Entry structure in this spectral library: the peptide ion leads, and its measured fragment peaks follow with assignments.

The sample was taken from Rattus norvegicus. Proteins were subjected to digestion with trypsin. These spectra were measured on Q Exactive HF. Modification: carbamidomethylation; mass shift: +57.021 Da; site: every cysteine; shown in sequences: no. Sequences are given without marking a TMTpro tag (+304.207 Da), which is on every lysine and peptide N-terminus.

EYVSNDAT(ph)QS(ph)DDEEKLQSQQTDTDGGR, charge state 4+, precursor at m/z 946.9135
110.071	25	?
136.076	33	imm Y
138.055	64	?
141.102	25	?
167.081	22	?
168.065	34	?
169.097	37	?
173.092	21	?
175.119	51	y1
201.087	40	?
204.086	69	?
213.087	21	?
215.139	21	?
227.102	17	?
230.170	38	?
240.134	18	?
241.082	23	?
244.165	19	?
259.092	29	?
270.145	26	?
272.172	31	?
274.092	41	?
289.162	55	y3
298.140	21	?
305.214	46	tag ion
366.139	20	?
385.171	33	?
388.287	40	?
434.257	36	b1
451.320	34	?
505.237	28	y5
522.357	19	?
535.299	18	?
559.282	62	?
597.320	57	b2
610.282	20	?
620.264	33	y6
696.388	100	b3
711.329	32	?
721.312	52	y7
725.346	27	?
729.342	45	?
783.423	20	b4
823.405	36	?
831.351	18	?
849.369	33	y8
869.456	18	y13²⁺
898.433	26	?
903.450	25	?
914.100	28	?
921.378	28	?
977.428	18	y9
1012.490	46	b6
1064.459	90	y10
1083.523	31	b7
1101.520	17	?
1119.526	33	?
1148.037	19	y18-H3PO4²⁺
1192.516	30	y11
1202.539	29	?
1269.604	43	?
1287.615	18	?
2266.065	27	?
2396.162	20	?
Posterior probability: 0.99

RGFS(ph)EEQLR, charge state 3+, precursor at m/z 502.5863
110.071	4	?
112.087	4	imm R-NH3
115.086	3	?
116.070	4	?
120.081	12	imm F
152.056	2	?
158.092	7	y1-NH3
175.119	22	y1
201.123	2	?
231.161	3	b1²⁺
259.672	3	b2²⁺
271.173	5	y2-NH3
288.202	3	y2
305.214	2	tag ion
333.206	2	b3²⁺
416.261	7	y3
444.289	2	?
505.272	3	?
527.293	2	y4-H2O
545.303	10	y4
637.410	6	a3
638.317	2	?
656.336	4	y5-H2O
674.346	8	y5
725.356	3	?
734.425	7	b4-H3PO4
743.367	9	y6-H3PO4
761.378	2	?
771.362	2	?
818.446	3	?
835.474	2	?
837.391	2	?
863.468	7	b5-H3PO4
890.436	4	y7-H3PO4
947.457	16	y8-H3PO4
964.515	3	?
965.462	4	?
992.510	9	b6-H3PO4
1010.522	2	?
1049.532	2	?
1078.535	2	?
1086.531	4	?
1092.574	5	?
1094.545	2	?
1102.556	3	?
1120.569	13	b7-H3PO4
1138.578	4	?
1160.576	2	?
1216.607	3	?
1229.606	3	?
1234.621	21	?
1246.627	24	?
1251.642	84	?
1264.639	6	?
1270.656	24	?
1278.634	12	?
1281.644	7	?
1298.651	6	?
1372.727	4	?
1388.750	4	?
1390.740	5	?
1407.764	100	?
1425.775	41	?
1505.741	4	prec
Posterior probability: 0.99

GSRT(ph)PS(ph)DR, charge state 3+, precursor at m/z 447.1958
112.087	8	imm R-NH3
113.071	2	?
115.086	4	?
116.070	3	?
149.023	9	?
158.092	4	y1-NH3
175.119	40	y1
248.611	2	?
255.109	2	?
273.119	2	y2-NH3
290.145	4	y2
330.709	4	?
343.014	2	?
359.027	3	?
359.166	2	y3-H3PO4
361.025	5	?
362.235	3	b1
366.719	4	?
372.545	3	?
373.205	4	?
375.874	5	?
379.697	5	?
387.162	5	?
426.209	3	?
438.208	2	?
449.267	4	b2
456.219	42	y4-H3PO4
457.731	2	?
466.293	3	?
483.234	2	?
485.259	7	?
485.737	3	?
491.744	4	?
493.749	10	?
494.253	13	?
528.268	3	?
532.285	2	?
533.285	4	?
539.256	6	?
557.268	2	?
588.341	2	b3-NH3
605.368	9	b3
623.379	2	?
678.420	10	?
688.405	32	b4-H3PO4
786.381	6	b4
809.367	3	?
813.384	2	?
814.385	4	?
832.400	3	?
966.455	3	?
971.473	5	?
983.481	24	?
988.497	29	?
1001.491	9	?
1005.505	19	?
1011.476	3	?
1015.489	7	?
1032.499	3	?
1126.591	8	?
1143.617	100	?
1161.627	64	?
1222.580	3	?
1241.594	11	?
Posterior probability: 0.99

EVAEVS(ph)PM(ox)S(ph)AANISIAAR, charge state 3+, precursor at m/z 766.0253
110.071	34	?
112.051	25	?
115.086	12	?
120.081	48	?
136.062	35	?
136.076	60	?
138.055	11	?
152.057	49	?
159.092	11	?
167.082	26	?
175.119	32	y1
185.092	12	?
195.077	11	?
199.108	11	?
199.180	12	?
201.087	12	?
201.123	14	?
226.118	11	?
227.103	11	?
229.118	16	?
230.170	20	?
232.177	11	?
238.155	15	?
245.077	21	?
270.108	15	?
305.215	30	tag ion
314.117	11	?
317.193	23	y3
344.146	13	?
348.257	11	?
388.288	19	?
434.256	17	b1
451.319	100	?
461.302	10	?
485.780	47	?
517.309	44	y5
522.358	20	?
533.325	23	b2
548.372	43	?
573.295	11	?
575.807	14	?
580.361	17	?
604.363	27	b3
607.803	41	?
630.394	19	y6
634.285	14	?
643.323	17	?
667.396	42	?
679.376	17	?
705.412	11	a4
733.404	72	b4
734.360	11	?
744.436	48	y7
814.467	73	b5-H2O
829.333	20	?
832.475	15	b5
886.511	19	y9
901.493	26	b6-H3PO4
938.503	11	?
952.437	27	?
955.535	41	y10-H3PO4
961.532	45	?
998.549	47	b7-H3PO4
1038.568	20	?
Posterior probability: 0.99